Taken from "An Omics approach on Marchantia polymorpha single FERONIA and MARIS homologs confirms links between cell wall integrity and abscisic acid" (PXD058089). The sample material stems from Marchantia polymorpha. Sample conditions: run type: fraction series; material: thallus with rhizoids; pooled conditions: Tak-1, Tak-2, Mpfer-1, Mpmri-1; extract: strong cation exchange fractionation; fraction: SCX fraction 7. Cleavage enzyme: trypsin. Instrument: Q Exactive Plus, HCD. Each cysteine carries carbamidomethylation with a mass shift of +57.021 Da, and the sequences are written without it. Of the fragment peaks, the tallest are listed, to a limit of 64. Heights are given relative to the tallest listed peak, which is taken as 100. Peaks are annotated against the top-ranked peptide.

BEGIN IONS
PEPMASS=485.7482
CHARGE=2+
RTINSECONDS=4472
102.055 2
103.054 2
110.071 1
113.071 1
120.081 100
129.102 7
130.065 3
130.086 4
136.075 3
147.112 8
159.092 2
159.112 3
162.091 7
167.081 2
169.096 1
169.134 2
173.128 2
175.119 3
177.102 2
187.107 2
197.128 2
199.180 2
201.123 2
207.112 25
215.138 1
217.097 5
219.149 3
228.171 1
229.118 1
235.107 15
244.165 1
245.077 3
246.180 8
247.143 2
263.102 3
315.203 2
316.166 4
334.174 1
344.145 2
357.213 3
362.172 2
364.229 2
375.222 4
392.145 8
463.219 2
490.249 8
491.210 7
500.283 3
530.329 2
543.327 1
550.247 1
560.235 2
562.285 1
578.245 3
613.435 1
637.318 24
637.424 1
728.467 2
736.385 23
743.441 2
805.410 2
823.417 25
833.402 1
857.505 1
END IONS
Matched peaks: {"E immonium": 102.055, "F immonium": 120.081, "y1-H2O+": 129.102, "y1-NH3+": 130.086, "y1+": 147.112, "internal SV-CO": 159.112, "internal SV-H2O": 169.096, "internal SV": 187.107, "internal EV-CO": 201.123, "a2+": 207.112, "b2-H2O+": 217.097, "internal VF-CO": 219.149, "y2-H2O+": 228.171, "internal EV": 229.118, "b2+": 235.107, "internal DE": 245.077, "y2+": 246.180, "internal VF": 247.143, "internal FD": 263.102, "b3-H2O+": 316.166, "b3+": 334.174, "internal DEV": 344.145, "y3-H2O+": 357.213, "internal VFD": 362.172, "y3+": 375.222, "internal FDE": 392.145, "y4+": 490.249, "internal VFDE": 491.210, "y5+": 637.318, "y6+": 736.385, "y7-H2O+": 805.410, "y7+": 823.417}
Candidates:
#1 FSVFDEVK - confident
Elemental formula: C46H67N9O14
Monoisotopic mass: 969.4807 Da
Backbone bonds with an ion: 7 of 7
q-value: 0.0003
Residues whose order the peaks leave open: none